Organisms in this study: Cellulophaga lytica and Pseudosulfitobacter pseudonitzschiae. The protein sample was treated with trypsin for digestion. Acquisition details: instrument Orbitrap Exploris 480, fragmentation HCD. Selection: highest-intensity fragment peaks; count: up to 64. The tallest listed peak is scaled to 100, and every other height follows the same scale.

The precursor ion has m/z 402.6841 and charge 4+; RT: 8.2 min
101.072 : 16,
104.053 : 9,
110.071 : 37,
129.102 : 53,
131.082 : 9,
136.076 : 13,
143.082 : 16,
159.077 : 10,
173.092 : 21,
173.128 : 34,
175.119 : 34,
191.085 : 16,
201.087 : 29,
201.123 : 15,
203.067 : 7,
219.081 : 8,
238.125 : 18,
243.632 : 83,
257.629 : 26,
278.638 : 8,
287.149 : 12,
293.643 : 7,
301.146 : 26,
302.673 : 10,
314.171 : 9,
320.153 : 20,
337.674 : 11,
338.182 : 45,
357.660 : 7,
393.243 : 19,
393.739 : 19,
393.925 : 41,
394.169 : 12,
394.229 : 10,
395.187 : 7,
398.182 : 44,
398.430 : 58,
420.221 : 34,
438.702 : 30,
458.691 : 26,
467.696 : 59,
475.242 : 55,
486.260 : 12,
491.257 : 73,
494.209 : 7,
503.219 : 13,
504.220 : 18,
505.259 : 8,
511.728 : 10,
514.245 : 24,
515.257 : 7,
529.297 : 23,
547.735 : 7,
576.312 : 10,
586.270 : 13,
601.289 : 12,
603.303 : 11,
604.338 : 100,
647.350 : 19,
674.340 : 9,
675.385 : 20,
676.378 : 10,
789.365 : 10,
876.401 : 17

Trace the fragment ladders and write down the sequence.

The neutral mass is 1606.707 Da for the 4+ precursor at m/z 402.6841.

y series read C-terminus first; origin at water plus a proton (19.018):
y1 175.119: +156.101 = R
y2 338.182: +163.063 = Y
y3 475.242: +137.060 = H
y4 603.303: +128.061 = Q
y5 674.340: +71.037 = A
y6 789.365: +115.025 = D
y7 876.401: +87.036 = S
MH+ exceeds the last y ion by 731.31, corresponding to a gap, left open

We read the b series from the N-terminus, starting from a proton (1.007):
b? 514.245: +513.238 = a gap, left open
b? 601.289: +87.044 = S

From b 601.289, y 876.401 and the neutral mass: 131.03 = M

Result: {513.238}SMSDAQHYR, incomplete where a mass is shown.

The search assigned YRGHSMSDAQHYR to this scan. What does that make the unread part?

Gap 513.238 -> YRGH (513.245)
Its calculated mass is 1606.706 Da, and the precursor gives 1606.707.

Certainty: secure, 99%
Assigned peaks:
  175.119 y1
  338.182 y2
  475.242 y3
  238.125 y3++
  603.303 y4
  674.340 y5
  337.674 y5++
  789.365 y6
  395.187 y6++
  876.401 y7
  438.702 y7++
  504.220 y8++
  547.735 y9++
  514.245 b4
  257.629 b4++
  601.289 b5
  301.146 b5++
  467.696 b8++
  503.219 b9++
  586.270 y4-NH3
  293.643 y4-NH3++
  357.660 b6-H2O++
  458.691 b8-H2O++
  494.209 b9-H2O++
  486.260 a4
  398.182 precursor-H2O++++
  398.430 precursor-NH3++++
  191.085 internal-SM-CO
  203.067 internal-SD
  219.081 internal-SM
  101.072 imm(Q)
  104.053 imm(M)
  110.071 imm(H)
  136.076 imm(Y)